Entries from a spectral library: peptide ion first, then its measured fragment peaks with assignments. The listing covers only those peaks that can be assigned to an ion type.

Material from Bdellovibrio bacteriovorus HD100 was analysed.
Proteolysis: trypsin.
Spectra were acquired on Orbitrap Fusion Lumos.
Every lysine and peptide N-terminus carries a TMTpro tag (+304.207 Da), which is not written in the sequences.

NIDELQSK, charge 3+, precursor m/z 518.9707
242.15 25 "int LQ"
245.08 70 "int DE"
269.68 50 "y2^2"
305.21 68 "tag ion"
324.70 119 "y3-18^2"
391.26 25 "a1"
419.26 389 "b1"
451.32 358 "y1"
504.35 68 "a2"
532.34 304 "b2"
538.35 702 "y2"
647.37 613 "b3"
649.38 216 "y3-17"
666.41 191 "y3"
748.41 179 "a4"
758.40 23 "b4-18"
776.41 1000 "b4"
861.50 53 "a5"
889.49 110 "b5"
Reliability: secure